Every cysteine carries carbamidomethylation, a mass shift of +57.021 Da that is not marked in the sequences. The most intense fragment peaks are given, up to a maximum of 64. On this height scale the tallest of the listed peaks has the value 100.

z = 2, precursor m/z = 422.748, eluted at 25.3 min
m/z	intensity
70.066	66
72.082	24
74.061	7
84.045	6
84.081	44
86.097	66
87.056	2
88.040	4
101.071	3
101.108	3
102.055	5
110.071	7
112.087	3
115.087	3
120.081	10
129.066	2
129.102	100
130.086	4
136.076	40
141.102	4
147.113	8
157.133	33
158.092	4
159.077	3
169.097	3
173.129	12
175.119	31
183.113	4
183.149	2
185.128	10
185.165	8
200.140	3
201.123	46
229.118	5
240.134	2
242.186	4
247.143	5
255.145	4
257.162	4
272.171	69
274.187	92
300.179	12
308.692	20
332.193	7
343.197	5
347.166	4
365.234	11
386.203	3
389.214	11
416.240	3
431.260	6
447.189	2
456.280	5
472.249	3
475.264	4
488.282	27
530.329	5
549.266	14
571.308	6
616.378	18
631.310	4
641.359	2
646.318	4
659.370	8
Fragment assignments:
175.119	y1
274.187	y2
389.214	y3
488.282	y4
616.378	y5
308.692	y5^2
365.234	y6^2
229.118	b2
456.280	b4
571.308	b5
158.092	y1-NH3
257.162	y2-NH3
300.179	y5-NH3^2
88.040	a1
201.123	a2
242.186	int. LK
343.197	int. KVD
72.082	immonium V
84.081	immonium K-NH3
86.097	immonium L/I
101.108	immonium K
112.087	immonium R-NH3
Best match: DLKVDVR
Match confidence: high
Other contenders: nothing close
Molecular formula: C36H65N11O12
Monoisotopic mass: 843.4814 Da
Explained intensity: 47%
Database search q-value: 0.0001
Protein: Glycerate kinase (Moth_0404, Q2RLF1)
Residues: 237-243
Measured neutral mass: 843.481 Da

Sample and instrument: The sample is from Moorella thermoacetica ATCC 39073. Conditions of this sample: strain: ATCC 39073; material: spores; treatment: sporulation at 55 °C; medium: meat liver agar; extract: total spore protein extract. The enzyme used for digestion was trypsin. Fragmentation was carried out by HCD, with Exactive Plus as the instrument.